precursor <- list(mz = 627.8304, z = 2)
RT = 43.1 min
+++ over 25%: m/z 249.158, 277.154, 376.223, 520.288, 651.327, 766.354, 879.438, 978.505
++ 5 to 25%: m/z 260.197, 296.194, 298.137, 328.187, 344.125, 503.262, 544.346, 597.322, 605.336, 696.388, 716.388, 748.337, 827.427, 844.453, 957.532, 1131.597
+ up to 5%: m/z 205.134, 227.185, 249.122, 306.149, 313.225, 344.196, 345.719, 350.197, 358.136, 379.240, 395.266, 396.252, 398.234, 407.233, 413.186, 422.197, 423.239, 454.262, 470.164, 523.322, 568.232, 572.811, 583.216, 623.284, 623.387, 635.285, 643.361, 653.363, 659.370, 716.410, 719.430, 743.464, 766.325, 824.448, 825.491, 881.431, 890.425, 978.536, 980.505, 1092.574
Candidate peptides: {"YLVIDMPFTR": "very strong, 99%"}
Mods: none
Monoisotopic mass: 1253.6478 Da
Bond coverage: 6 of 9
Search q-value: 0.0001
Source protein: UDP-N-acetylglucosamine 4,6-dehydratase/UDP-D-quinovosamine 4-dehydrogenase (CCNA_03316, A0A0H3CEK5)
Position in protein: 23-32
Matched peaks:
internal-FT: 249.122
a2: 249.158
b2: 277.154
internal-VID: 328.187
internal-DMP: 344.125
b3: 376.223
y3: 423.239
y4-NH3: 503.262
y4: 520.288
y5: 651.327
y6-H2O: 748.337
y6: 766.354
y7: 879.438
y8: 978.505

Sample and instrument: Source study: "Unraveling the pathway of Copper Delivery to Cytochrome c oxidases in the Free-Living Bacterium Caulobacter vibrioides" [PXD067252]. The origin of the sample is Caulobacter vibrioides NA1000. The digestion used trypsin. Run on timsTOF Pro.